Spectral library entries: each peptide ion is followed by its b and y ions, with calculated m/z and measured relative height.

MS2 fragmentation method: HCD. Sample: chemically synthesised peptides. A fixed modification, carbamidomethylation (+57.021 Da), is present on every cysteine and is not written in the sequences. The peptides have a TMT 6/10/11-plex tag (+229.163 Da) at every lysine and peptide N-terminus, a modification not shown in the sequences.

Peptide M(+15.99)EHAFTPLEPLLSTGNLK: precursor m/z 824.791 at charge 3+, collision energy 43
<pre>
322.157 1000 b3²⁺
357.676 630 b4²⁺
376.276 730 y1
377.206 80 b1
431.210 250 b5²⁺
481.734 170 b6²⁺
489.360 300 y2
506.248 180 b2
530.260 90 b7²⁺
586.366 40 y9²⁺
586.802 40 b8²⁺
603.403 140 y3
643.307 280 b3
660.424 390 y4
714.344 280 b4
761.472 270 y5
848.504 480 y6
861.413 180 b5
961.588 180 y7
1074.672 40 y8
1171.725 120 y9
1301.640 20 b9
</pre>

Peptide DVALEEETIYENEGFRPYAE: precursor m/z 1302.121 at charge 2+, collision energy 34
<pre>
219.098 20 y2
345.197 1000 b1
444.266 660 b2
479.214 150 y4
515.303 880 b3
628.387 500 b4
635.315 50 y5
757.429 510 b5
782.383 40 y6
839.405 400 y7
886.472 310 b6
968.447 70 y8
1015.515 320 b7
1063.018 190 b16²⁺
1082.490 250 y9
1116.562 270 b8
1193.076 40 b18²⁺
1228.595 80 b19²⁺
1229.646 130 b9
1374.596 280 y11
1392.710 60 b10
1487.680 110 y12
1521.752 50 b11
1588.728 170 y13
1717.770 90 y14
1764.838 30 b13
1846.813 90 y15
1975.856 90 y16
</pre>

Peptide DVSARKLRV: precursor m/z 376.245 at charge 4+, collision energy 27
<pre>
324.561 20 y6³⁺
345.197 500 b1
353.571 340 y7³⁺
372.569 10 b6³⁺
372.768 60 y4²⁺
379.722 10 b5²⁺
386.594 1000 y8³⁺
410.264 20 b7³⁺
444.266 130 b2
462.298 10 b8³⁺
531.298 30 b3
</pre>

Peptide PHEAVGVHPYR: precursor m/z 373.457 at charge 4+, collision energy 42
<pre>
175.119 920 y1
218.121 90 y3²⁺
232.645 470 b2²⁺
286.651 130 y4²⁺
297.166 1000 b3²⁺
327.223 70 b1
332.684 620 b4²⁺
338.182 420 y2
410.729 50 b6²⁺
435.235 870 y3
464.282 550 b2
572.294 100 y4
593.324 300 b3
664.362 260 b4
728.384 110 y6
763.430 70 b5
820.451 90 b6
</pre>

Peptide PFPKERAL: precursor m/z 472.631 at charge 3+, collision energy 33
<pre>
132.102 210 y1
203.139 170 y2
359.240 270 y3
464.805 1000 b4²⁺
471.800 460 y6²⁺
474.291 560 b2
529.326 970 b5²⁺
545.335 60 y7²⁺
942.593 140 y6
</pre>

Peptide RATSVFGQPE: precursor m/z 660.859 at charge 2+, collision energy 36
<pre>
148.060 40 y1
245.113 1000 y2
372.732 40 b5²⁺
386.271 20 b1
446.266 70 b6²⁺
474.777 100 b7²⁺
538.806 390 b8²⁺
587.333 20 b9²⁺
645.388 20 b4
744.457 60 b5
891.525 50 b6
948.546 140 b7
1076.605 240 b8
</pre>

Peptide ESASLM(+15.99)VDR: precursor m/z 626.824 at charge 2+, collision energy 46
<pre>
175.119 1000 y1
290.146 70 y2
359.213 180 b1
389.214 60 y3
446.245 190 b2
517.282 230 b3
604.314 570 b4
717.398 240 b5
</pre>

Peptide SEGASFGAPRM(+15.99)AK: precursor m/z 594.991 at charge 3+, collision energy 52
<pre>
317.202 500 b1
376.276 650 y1
446.245 480 b2
447.313 820 y2
503.266 510 b3
574.303 820 b4
595.312 80 b10²⁺
661.335 1000 b5
808.404 220 b6
865.425 590 b7
936.462 300 b8
1407.689 100 b12
</pre>

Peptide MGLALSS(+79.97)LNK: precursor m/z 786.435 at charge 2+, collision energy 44
<pre>
361.211 450 b1
376.276 530 y1
418.232 910 b2
490.319 250 y2
531.316 970 b3
602.353 1000 b4
715.437 310 b5
802.469 90 b6
</pre>

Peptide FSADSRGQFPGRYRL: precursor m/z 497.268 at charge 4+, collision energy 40
<pre>
132.102 16 y1
288.203 16 y2
377.239 180 b1
381.224 66 y6²⁺
417.235 33 y10³⁺
446.246 983 y11³⁺
447.238 66 b6²⁺
451.266 82 y3
454.759 49 y7²⁺
464.271 262 b2
475.748 49 b7²⁺
518.788 33 y8²⁺
535.308 180 b3
539.778 279 b8²⁺
547.299 328 y9²⁺
613.312 115 b9²⁺
650.335 1000 b4
668.865 16 y11²⁺
737.367 16 b5
</pre>